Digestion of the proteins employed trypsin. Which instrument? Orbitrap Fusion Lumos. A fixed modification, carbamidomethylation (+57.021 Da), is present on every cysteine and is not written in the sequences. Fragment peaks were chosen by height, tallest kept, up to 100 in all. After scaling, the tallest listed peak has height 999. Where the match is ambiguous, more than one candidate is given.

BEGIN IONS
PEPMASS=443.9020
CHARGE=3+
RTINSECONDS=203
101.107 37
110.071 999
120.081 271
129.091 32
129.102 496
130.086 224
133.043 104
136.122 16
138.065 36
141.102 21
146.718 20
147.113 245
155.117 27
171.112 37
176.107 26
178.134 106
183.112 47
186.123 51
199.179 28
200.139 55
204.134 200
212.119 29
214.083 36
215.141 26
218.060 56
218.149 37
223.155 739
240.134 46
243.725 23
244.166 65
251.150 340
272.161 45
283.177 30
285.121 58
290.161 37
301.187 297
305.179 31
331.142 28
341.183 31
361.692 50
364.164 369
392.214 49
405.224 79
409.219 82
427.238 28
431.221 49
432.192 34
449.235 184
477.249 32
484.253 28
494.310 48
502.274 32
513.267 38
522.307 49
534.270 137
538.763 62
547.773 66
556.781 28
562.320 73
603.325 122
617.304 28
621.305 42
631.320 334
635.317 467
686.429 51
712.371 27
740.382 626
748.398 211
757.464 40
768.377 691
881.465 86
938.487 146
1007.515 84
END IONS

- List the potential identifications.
  * FTRPEHLGSSAK	0.99

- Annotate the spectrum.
  101.107 [immonium K], 110.071 [immonium H], 120.081 [immonium F], 129.102 [y1-H2O], 130.086 [y1-NH3], 147.113 [y1], 200.139 [y2-H2O], 218.149 [y2], 305.179 [y3], 341.183 [y7-H2O(2+)], 364.164 [int. PEH], 392.214 [y4], 405.224 [b3], 431.221 [y5-H2O], 449.235 [y5], 484.253 [int. TRPE], 502.274 [b4], 513.267 [b9(2+)], 534.270 [int. PEHLG], 547.773 [b10-H2O(2+)], 556.781 [b10(2+)], 562.320 [y6], 603.325 [a5], 631.320 [b5], 740.382 [a6], 768.377 [b6], 881.465 [b7], 938.487 [b8], 1007.515 [b9-H2O]